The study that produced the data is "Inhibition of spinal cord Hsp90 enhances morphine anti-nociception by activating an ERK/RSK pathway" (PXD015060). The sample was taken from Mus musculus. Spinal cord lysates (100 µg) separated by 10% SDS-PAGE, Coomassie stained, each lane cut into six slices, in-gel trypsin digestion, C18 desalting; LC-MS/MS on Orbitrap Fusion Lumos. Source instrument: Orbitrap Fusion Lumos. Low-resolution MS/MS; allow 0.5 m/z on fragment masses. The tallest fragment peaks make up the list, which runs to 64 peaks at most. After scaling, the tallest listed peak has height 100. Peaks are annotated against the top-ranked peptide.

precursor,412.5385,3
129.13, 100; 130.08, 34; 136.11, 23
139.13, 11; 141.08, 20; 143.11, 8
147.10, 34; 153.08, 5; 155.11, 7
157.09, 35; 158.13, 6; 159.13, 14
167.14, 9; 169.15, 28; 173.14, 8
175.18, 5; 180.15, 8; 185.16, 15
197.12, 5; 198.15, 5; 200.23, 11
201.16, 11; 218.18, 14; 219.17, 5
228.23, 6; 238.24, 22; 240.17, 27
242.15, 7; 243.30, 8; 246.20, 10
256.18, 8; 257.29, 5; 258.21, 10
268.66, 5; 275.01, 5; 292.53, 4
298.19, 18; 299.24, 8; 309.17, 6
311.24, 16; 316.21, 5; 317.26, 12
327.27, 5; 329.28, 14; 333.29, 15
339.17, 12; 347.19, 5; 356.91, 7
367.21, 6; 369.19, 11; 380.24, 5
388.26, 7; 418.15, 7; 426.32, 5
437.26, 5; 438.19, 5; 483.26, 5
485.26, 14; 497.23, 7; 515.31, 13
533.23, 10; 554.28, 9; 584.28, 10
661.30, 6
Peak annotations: 129.13 y1-H2O | 157.09 a2 | 147.10 y1 | 185.16 b2 | 218.18 y2 | 329.28 y3-H2O | 515.31 y5 | 201.16 y2-NH3 | 200.23 y2-H2O | 258.21 y5^2 | 167.14 b2-H2O | 554.28 b6 | 256.18 b3 | 356.91 y7-H3PO4^2 | 418.15 y4 | 309.17 b4-H2O | 228.23 a3 | 347.19 y3 | 327.27 b4 | 426.32 b5
Candidate: SPAAVKS[Phospho]PAEAK
Reliability: 85%
PTMs: phosphorylation on S7; Chemical formula: C50H87N14O20P; Calculated mass: 1234.5959 Da; Precursor mass error: -1.8 ppm; Matched intensity: 41%